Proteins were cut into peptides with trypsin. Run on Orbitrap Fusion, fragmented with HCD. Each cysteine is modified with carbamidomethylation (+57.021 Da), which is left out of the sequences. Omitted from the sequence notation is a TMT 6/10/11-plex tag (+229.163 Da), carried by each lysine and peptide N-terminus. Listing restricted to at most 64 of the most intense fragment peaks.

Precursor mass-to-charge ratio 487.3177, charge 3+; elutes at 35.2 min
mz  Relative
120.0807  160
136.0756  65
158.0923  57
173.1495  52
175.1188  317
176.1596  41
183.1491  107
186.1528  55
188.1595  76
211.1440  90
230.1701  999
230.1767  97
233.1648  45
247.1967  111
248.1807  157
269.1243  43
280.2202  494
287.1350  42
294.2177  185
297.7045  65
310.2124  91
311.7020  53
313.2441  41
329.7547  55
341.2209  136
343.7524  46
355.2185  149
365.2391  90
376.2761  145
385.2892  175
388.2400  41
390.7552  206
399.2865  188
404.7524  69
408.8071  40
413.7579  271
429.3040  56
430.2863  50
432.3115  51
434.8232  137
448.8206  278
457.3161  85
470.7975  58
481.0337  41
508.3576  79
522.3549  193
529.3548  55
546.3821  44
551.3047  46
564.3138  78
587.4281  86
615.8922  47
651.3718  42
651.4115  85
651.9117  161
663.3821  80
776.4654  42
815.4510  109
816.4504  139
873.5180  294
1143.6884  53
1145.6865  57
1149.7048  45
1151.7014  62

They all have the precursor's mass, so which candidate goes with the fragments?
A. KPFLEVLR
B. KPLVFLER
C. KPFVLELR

(B)
How many b and y ions does each candidate match? 5 for A, 10 for B and 6 for C.

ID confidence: 99%
Explained peaks:
  175.12 y1
  564.31 y4
  663.38 y5
  776.47 y6
  873.52 y7
  587.43 b1
  294.22 b1^2
  399.29 b3^2
  448.82 b4^2
  522.35 b5^2
  158.09 y1-NH3
  287.14 y2-NH3
  310.21 int(PLV)
  120.08 imm. F
  230.17 tag ion